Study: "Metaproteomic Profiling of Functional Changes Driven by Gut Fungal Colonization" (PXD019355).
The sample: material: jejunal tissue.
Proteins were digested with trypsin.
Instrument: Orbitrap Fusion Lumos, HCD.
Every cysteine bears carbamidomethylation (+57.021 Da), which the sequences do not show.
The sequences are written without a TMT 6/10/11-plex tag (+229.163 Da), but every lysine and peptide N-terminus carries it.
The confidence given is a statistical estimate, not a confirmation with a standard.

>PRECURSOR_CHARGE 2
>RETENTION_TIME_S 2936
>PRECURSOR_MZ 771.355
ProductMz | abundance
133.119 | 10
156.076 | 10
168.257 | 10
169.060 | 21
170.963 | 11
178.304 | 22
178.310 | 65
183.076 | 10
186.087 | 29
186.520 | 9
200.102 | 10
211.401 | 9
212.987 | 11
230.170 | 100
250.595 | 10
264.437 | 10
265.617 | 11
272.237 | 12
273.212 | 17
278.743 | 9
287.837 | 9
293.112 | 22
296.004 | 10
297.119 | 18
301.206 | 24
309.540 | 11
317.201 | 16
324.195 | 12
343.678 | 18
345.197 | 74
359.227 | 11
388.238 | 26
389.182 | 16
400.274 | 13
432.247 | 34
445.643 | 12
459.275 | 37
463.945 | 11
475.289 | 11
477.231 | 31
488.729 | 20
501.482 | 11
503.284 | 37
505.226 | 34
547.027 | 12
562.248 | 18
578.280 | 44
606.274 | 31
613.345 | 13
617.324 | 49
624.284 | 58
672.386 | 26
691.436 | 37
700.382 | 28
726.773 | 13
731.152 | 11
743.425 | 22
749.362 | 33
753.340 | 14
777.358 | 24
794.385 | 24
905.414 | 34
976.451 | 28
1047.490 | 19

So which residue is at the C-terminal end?
Tyrosine (Y)

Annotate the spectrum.
- b1 +A, 301.206
- b2 +M, 432.247
- b3 +A, 503.284
- b4 +N, 617.324
- b5 +C, 777.358
- b6 +Q, 905.414
- b7 +A, 976.451
- b8 +A, 1047.490
- y2-NH3, 293.112
- a1, 273.212
- a3, 475.289
- a5, 749.362
- whole tag, 230.170

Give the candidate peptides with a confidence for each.
* AMANCQAAQGQY [0.99]

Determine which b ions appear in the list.
b1, b2, b3, b4, b5, b6, b7 and b8.

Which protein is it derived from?
Fructose-bisphosphate aldolase B (Aldob, Q91Y97), residues 332 to 343.

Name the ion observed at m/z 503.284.
m/z 503.284 is assigned as b3, that is, the first 3 residues (AMA), charge 1+.